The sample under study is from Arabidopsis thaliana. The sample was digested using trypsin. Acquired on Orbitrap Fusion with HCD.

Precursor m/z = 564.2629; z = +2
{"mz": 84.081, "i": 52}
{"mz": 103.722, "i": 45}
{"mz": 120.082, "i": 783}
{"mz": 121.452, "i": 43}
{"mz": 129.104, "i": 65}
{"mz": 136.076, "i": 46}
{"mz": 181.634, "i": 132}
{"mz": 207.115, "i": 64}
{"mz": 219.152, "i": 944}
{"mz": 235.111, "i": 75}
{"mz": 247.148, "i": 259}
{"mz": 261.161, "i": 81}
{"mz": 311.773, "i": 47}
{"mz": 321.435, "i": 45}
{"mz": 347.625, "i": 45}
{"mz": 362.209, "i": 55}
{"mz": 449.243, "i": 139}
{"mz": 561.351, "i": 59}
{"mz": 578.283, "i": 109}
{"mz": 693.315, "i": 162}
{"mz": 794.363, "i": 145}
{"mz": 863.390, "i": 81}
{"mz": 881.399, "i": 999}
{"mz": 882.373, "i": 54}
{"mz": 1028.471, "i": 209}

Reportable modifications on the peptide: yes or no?
No, nothing to report.

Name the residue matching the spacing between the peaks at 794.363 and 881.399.
Observed difference: 87.036. Matching residue: serine (S). Residue mass: 87.032.

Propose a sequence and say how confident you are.
VFSTDESTNK
Confidence in the match: 0.99
Runners-up: none

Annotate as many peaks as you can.
881.399 (y8), 219.152 (a2), 120.082 (imm F), 247.148 (b2), 1028.471 (y9), 693.315 (y6), 794.363 (y7), 449.243 (y4), 578.283 (y5), 863.390 (y8-18), 261.161 (y2), 235.111 (int(FS)), 129.104 (y1-18), 207.115 (int(FS-28)), 362.209 (y3), 84.081 (imm K-17)

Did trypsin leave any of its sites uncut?
No missed cleavages.

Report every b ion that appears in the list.
b2.

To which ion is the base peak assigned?
The ion y8 accounts for m/z 881.399: the last 8 residues (STDESTNK), charge 1+.